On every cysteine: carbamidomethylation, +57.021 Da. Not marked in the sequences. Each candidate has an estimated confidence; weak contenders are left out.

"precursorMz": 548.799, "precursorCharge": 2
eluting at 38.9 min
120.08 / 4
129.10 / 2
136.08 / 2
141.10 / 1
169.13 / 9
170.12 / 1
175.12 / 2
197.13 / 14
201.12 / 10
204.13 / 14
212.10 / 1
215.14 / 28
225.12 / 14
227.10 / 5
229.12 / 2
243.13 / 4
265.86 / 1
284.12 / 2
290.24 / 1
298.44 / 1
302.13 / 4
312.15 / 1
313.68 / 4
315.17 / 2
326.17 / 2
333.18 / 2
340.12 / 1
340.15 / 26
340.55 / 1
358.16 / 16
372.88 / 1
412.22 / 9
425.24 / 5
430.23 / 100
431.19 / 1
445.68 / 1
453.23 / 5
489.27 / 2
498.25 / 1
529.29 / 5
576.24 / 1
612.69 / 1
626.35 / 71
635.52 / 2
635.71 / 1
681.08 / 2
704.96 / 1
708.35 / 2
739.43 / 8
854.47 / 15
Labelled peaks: {"204.13": "y2 +GK", "333.18": "y3 +E", "430.23": "y4 +P", "529.29": "y5 +V", "626.35": "y6 +P", "313.68": "y6^2+", "739.43": "y7 +L", "854.47": "y8 +D", "243.13": "b2 +EL", "358.16": "b3 +D", "129.10": "y1-18", "315.17": "y3-18", "412.22": "y4-18", "225.12": "b2-18", "340.15": "b3-18", "453.23": "b4-18", "215.14": "a2", "169.13": "internal-PV-28", "197.13": "internal-PV", "201.12": "internal-LD-28", "227.10": "internal-PE", "229.12": "internal-LD", "284.12": "internal-PEG", "326.17": "internal-DLP", "425.24": "internal-DLPV"}
Peptide matches:
1) ELDLPVPEGK	0.99
Chemical formula: C49H81N11O17 | Theoretical neutral mass: 1095.5812 Da | Intensity explained: 90% | Cleavages seen: 7 of 9 | Organism: Homo sapiens | Precursor neutral mass: 1095.583 Da | Stretches of unproven order: E1-L2, G9-K10

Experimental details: The material is from Homo sapiens. The experiment used HCD for fragmentation.